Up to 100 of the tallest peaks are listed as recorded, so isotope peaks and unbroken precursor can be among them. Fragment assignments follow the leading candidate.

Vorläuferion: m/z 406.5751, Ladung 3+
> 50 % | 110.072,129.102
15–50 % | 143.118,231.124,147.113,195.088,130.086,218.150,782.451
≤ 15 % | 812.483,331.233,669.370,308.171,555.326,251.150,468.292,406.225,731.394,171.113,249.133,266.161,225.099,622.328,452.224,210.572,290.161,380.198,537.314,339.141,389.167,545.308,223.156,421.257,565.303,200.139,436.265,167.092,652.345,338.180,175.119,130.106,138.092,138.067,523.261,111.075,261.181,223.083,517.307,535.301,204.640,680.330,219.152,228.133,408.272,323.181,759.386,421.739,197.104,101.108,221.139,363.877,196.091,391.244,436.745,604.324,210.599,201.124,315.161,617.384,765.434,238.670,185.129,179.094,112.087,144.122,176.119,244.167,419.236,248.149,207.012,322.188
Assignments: [(147.113, "y1 +K"), (218.150, "y2 +A"), (331.233, "y3 +L"), (468.292, "y4 +H"), (555.326, "y5 +S"), (669.370, "y6 +N"), (782.451, "y7 +L"), (545.308, "y10++ +HGI"), (363.877, "y10+++"), (266.161, "b2 +KH"), (323.181, "b3 +G"), (436.265, "b4 +I"), (129.102, "y1-H2O"), (130.086, "y1-NH3"), (200.139, "y2-H2O"), (201.124, "y2-NH3"), (537.314, "y5-H2O"), (652.345, "y6-NH3"), (248.149, "b2-H2O"), (249.133, "b2-NH3"), (419.236, "b4-NH3"), (101.108, "a1"), (408.272, "a4"), (143.118, "internal-GI-CO"), (167.092, "internal-HG-CO"), (171.113, "internal-GI"), (185.129, "internal-LA"), (195.088, "internal-HG"), (197.104, "internal-SH-CO"), (223.156, "internal-HL-CO"), (225.099, "internal-SH"), (228.133, "internal-LN"), (251.150, "internal-HL"), (308.171, "internal-HGI"), (322.188, "internal-HLA"), (338.180, "internal-SHL"), (339.141, "internal-NSH"), (421.257, "internal-HGIL"), (452.224, "internal-LNSH"), (110.072, "imm. H"), (111.075, "imm. H isotope"), (130.106, "y1-H2O isotope"), (144.122, "internal-GI-CO isotope"), (196.091, "internal-HG isotope"), (219.152, "y2 isotope")]
Peptide matches:
- KHGILNSHLAK (very high)
Mass error: -0.5 ppm | Share of listed intensity explained: 77% | Backbone bonds with an ion: 10 of 10 | Organism: Bacillus subtilis | Observed mass: 1216.703 Da | Residues whose order the peaks leave open: none

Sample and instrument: The sample derives from Bacillus subtilis subsp. subtilis str. 168. Sample conditions: strain: 168. Enzyme: trypsin. Source instrument: Q Exactive.